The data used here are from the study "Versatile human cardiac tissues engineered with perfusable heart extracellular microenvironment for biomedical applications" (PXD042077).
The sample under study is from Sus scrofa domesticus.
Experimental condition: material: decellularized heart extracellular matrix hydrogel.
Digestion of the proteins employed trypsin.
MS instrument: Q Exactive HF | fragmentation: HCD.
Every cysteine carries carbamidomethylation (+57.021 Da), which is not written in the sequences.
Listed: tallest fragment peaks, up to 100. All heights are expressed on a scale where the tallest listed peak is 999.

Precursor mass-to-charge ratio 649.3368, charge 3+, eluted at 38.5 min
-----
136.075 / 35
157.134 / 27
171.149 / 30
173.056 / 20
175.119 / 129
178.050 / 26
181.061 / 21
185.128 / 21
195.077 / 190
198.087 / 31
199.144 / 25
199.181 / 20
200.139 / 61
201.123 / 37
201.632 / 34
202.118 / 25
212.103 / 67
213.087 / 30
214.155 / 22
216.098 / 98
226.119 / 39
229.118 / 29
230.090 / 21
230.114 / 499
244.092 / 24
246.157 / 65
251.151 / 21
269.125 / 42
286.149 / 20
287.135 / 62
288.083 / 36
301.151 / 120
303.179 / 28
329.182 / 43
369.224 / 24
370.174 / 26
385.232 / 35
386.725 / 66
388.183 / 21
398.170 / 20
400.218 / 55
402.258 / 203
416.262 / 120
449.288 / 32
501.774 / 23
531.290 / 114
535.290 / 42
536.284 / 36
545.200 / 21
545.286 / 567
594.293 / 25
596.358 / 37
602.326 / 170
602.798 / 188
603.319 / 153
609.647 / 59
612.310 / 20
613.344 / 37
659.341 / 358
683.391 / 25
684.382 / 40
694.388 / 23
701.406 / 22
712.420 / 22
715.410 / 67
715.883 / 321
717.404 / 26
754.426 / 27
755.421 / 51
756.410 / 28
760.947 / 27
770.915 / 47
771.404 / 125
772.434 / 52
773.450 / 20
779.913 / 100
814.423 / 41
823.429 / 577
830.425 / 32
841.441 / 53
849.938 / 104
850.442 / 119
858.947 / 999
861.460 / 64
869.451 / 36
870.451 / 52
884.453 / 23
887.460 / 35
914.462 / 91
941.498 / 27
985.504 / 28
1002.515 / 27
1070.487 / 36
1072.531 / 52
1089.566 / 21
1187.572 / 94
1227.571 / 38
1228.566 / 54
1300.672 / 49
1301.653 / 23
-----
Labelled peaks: {"y1": 175.119, "y2": 246.157, "y3": 402.258, "y3^2": 201.632, "y6": 701.406, "y7^2": 386.725, "y9^2": 501.774, "y10": 1089.566, "y10^2": 545.286, "y11^2": 602.798, "y12^2": 659.341, "y13^2": 715.883, "y14^2": 779.913, "y15^2": 823.429, "y16^2": 858.947, "b2": 230.114, "b3": 301.151, "b4": 388.183, "y3-17": 385.232, "y5-17": 613.344, "y6-18": 683.391, "y6-17": 684.382, "y7-18": 754.426, "y7-17": 755.421, "y8-17": 884.453, "y9-17": 985.504, "y10-17": 1072.531, "y10-18^2": 536.284, "y11-17": 1187.572, "y14-18^2": 770.915, "y14-17^2": 771.404, "y15-18^2": 814.423, "y16-18^2": 849.938, "y16-17^2": 850.442, "y17-17^2": 914.462, "b2-18": 212.103, "b2-17": 213.087, "b4-18": 370.174, "b12-17": 1228.566, "a2": 202.118, "internal AL-28": 157.134, "internal AL": 185.128, "internal SQ-18": 198.087, "internal LD-28": 201.123, "internal SQ": 216.098, "internal LD": 229.118, "internal QAS-18": 269.125, "internal QAS": 287.135, "internal SQL": 329.182, "internal ASQL": 400.218}
Call: TQASQLLDSTEAALDRAR
Confidence: 99%
Precursor error: +1.1 ppm | Order not fixed by the main ion series: T1-Q2, T10-E11, A13-D15